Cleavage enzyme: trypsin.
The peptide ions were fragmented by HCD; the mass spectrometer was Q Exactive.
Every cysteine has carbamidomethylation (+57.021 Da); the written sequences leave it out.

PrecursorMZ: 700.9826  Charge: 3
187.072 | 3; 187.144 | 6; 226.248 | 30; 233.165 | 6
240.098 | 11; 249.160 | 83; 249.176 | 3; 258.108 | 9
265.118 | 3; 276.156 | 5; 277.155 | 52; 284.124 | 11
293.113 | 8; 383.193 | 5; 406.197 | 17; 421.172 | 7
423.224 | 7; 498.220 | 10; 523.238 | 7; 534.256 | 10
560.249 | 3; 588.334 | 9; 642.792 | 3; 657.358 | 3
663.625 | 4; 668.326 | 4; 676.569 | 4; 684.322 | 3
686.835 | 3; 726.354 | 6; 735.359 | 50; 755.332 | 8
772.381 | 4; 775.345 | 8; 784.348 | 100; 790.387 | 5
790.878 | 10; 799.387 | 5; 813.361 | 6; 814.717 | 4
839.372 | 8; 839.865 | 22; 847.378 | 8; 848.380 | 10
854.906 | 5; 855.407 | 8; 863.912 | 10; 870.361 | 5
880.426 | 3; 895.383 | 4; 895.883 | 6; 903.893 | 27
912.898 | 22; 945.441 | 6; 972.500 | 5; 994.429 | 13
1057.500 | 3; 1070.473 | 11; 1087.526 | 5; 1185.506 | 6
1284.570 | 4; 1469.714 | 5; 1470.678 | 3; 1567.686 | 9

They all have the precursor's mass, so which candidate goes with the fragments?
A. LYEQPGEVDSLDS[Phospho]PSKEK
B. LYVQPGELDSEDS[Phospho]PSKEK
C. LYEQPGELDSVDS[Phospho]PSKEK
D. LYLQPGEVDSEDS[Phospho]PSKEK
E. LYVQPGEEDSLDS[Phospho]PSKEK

Final answer: A, LYEQPGEVDSLDS[Phospho]PSKEK.

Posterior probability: 98%
Fragment annotation: 784.348: y14^2+, 249.160: a2, 277.155: b2, 735.359: y14-H3PO4^2+, 903.893: y16-H2O^2+, 839.865: y15-NH3^2+, 912.898: y16^2+, 406.197: b3, 994.429: y17^2+, 284.124: internal PGE, 240.098: internal EQ-H2O, 1070.473: y9, 498.220: internal PGEVD, 863.912: y16-H3PO4^2+, 534.256: b4, 848.380: y15^2+, 258.108: internal EQ, 588.334: y5, 1567.686: y14, 293.113: internal YE, 775.345: y14-H2O^2+, 755.332: y6, 839.372: y15-H2O^2+, 421.172: internal YEQ, 945.441: y17-H3PO4^2+, 1185.506: y10, 972.500: y9-H3PO4, 1469.714: y14-H3PO4, 1087.526: y10-H3PO4, 799.387: y15-H3PO4^2+, 383.193: internal PGEV, 870.361: y7, 276.156: y2, 772.381: y7-H3PO4, 668.326: prec-H3PO4^3+, 1284.570: y11, 265.118: internal YE-CO, 657.358: y6-H3PO4, 642.792: y11^2+, 187.072: internal GE, 686.835: y13-H3PO4^2+